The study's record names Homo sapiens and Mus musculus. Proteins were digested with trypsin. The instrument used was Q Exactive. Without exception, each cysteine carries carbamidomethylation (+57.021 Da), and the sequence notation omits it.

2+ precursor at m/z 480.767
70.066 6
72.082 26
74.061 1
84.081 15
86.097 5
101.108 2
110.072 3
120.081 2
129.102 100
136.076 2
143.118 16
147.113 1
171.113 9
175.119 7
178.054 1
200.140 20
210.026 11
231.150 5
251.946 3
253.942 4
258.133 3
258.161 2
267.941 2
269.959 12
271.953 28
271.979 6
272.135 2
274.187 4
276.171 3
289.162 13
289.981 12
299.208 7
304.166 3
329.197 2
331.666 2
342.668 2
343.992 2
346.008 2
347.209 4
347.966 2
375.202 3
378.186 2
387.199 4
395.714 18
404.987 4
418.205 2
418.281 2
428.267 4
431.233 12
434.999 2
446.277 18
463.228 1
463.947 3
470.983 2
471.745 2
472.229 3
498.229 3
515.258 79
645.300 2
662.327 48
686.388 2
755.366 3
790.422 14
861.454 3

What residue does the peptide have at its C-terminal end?
Arginine [R].

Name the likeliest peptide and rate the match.
1. VAKFPENR [high]

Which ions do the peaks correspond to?
y1 +R (175.119), y2 +N (289.162), y3 +E (418.205), y4 +P (515.258), y4²⁺ (258.133), y5 +F (662.327), y5²⁺ (331.666), y6 +K (790.422), y6²⁺ (395.714), y7 +A (861.454), y7²⁺ (431.233), b2 +VA (171.113), b3 +K (299.208), b4 +F (446.277), y2-NH3 (272.135), y4-NH3 (498.229), y5-NH3 (645.300), y6-NH3²⁺ (387.199), b4-H2O (428.267), a2 (143.118), a4 (418.281), int. AK (200.140), int. KF (276.171), int. AKF (347.209), immonium P (70.066), immonium V (72.082), immonium K-NH3 (84.081), immonium K (101.108), immonium F (120.081)

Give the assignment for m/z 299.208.
The ion at m/z 299.208 is b3, corresponding to the first 3 residues (VAK), charge 1+.

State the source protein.
Tyrosine-protein phosphatase non-receptor type 2 (PTPN2, P17706, Homo sapiens), residues 36 to 43 (not unique: other genes encoding it, 1).

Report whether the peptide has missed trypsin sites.
1: after K3.

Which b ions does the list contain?
b2, b3 and b4.